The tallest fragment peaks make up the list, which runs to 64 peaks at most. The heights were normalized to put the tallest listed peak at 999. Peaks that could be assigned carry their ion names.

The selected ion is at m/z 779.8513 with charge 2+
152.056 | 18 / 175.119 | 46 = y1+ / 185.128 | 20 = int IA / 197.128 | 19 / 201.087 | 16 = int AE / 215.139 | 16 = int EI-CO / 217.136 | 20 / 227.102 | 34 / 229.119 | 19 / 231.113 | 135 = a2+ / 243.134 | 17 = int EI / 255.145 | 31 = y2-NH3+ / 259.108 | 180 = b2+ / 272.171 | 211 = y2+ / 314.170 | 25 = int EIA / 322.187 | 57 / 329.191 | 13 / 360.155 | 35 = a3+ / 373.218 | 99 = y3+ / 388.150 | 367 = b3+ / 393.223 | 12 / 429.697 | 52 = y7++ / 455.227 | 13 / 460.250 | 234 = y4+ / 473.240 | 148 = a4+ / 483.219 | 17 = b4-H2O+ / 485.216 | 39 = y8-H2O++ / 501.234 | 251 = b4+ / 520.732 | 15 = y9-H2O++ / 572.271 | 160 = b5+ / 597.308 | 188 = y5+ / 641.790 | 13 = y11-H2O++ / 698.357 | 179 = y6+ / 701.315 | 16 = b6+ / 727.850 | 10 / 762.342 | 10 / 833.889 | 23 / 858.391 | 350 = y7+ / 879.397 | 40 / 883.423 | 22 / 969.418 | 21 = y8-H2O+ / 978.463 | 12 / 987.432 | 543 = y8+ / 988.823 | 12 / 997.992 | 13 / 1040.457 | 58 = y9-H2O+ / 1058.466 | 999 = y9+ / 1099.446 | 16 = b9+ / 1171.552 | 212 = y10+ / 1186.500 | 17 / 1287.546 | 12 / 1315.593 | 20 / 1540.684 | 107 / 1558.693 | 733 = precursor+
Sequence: [Gln->pyro-Glu]-QFEIAEC[Carbamidomethyl]THSTPR 0.99
PTMs: cyclisation to pyroglutamate on the N-terminus and carbamidomethylation on C7; Molecular formula: C66H99N19O23S; Theoretical neutral mass: 1557.6882 Da; Explained intensity: 92%; Bonds covered: 11 of 12; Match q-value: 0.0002; Protein match: rRNA-processing protein UTP23 homolog (C34E10.10, Q95QS4); Species: Caenorhabditis elegans; Order not fixed by the main ion series: Q1-F2

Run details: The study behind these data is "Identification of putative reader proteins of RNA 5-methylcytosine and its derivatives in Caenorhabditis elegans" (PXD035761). Taxonomy: Caenorhabditis elegans. Sample details: material: whole worm lysate, RNA bait pulldown; time: gravid adult; medium: NGM plates with E. coli HB101. Digestion enzyme: trypsin. Tandem mass spectra were obtained on Q Exactive. Processing: isotope clusters collapsed and converted to charge 1; other peaks left as measured.